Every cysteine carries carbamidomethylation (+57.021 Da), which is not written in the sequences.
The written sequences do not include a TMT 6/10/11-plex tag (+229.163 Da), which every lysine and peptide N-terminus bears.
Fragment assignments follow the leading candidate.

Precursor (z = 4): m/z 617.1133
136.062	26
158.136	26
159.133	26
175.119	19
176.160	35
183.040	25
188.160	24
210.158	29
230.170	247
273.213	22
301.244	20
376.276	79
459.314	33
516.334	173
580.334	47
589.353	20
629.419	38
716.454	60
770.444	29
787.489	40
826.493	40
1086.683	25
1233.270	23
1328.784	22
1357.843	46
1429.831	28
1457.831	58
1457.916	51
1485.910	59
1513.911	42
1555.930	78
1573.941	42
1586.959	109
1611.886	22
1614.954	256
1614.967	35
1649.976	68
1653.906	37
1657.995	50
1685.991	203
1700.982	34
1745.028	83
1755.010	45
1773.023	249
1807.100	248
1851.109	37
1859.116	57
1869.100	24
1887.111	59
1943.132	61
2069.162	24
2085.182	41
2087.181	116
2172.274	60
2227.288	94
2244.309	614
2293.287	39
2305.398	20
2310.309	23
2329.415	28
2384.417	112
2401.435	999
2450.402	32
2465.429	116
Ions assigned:
- y1 +K, 376.276
- y3 +GM(ox), 580.334
- b7, 1357.843
- b8 +Q, 1485.910
- b9 +E, 1614.954
- b10 +A, 1685.991
- b11 +S, 1773.023
- b13 +LG, 1943.132
- y2-64, 459.314
- y3-64, 516.334
- y4-64, 629.419
- y5-64, 716.454
- y6-64, 787.489
- b11-18, 1755.010
- a8, 1457.916
- a9, 1586.959
- a10, 1657.995
- a11, 1745.028
- prec, 2465.429
- intact tag, 230.170
Possible sequences:
1) NKGGAKNQEASLGM(ox)K, 99%
Chemical formula: C94[13C]16H189N25[15N]4O31S
Calculated mass: 2464.4243 Da
Matched intensity: 37%
Bonds covered: 8 of 14
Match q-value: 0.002
Source protein: SPATS2-like protein (SPATS2L, Q9NUQ6)
Protein positions: 483-497
Species: Homo sapiens
Measured neutral mass: 2464.424 Da

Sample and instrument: The sample derives from Homo sapiens. Sample details: strain: SPC2 induced pluripotent stem cell line; material: iPSC-derived alveolar epithelial type 2 cells; time: day 113 of differentiation; medium: CK+DCI medium, 3D Matrigel alveolospheres. The digest was prepared with trypsin. The spectra were recorded on Q Exactive HF-X. Fragment peaks have been charge-reduced to 1+ wherever their charge could be determined.